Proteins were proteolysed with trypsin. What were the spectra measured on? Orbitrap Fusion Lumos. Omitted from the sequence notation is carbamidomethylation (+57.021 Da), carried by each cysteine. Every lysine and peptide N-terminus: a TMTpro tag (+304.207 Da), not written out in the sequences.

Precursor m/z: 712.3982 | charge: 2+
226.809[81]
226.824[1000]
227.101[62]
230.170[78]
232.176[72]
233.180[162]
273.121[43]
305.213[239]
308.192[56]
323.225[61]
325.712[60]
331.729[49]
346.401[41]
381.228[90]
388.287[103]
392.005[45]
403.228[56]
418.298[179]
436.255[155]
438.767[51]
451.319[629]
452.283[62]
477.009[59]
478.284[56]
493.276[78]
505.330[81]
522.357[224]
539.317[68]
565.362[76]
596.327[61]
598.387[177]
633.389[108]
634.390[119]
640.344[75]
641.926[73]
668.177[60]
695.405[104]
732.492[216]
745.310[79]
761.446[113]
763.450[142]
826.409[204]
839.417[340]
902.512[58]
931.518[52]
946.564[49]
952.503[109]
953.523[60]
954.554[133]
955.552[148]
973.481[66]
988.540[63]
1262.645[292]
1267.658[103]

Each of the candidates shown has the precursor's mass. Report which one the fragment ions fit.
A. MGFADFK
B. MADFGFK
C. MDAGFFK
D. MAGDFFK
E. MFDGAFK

A = MGFADFK. How many b and y ions does each candidate match? 9 for A, 6 for B, 6 for C, 6 for D and 6 for E.

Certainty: very high, 99%
Peak assignments: y1 = 451.319 | y2 = 598.387 | y5 = 931.518 | y6 = 988.540 | b1 = 436.255 | b2 = 493.276 | b3 = 640.344 | b5 = 826.409 | b6 = 973.481 | y3-H2O = 695.405 | whole tag = 305.213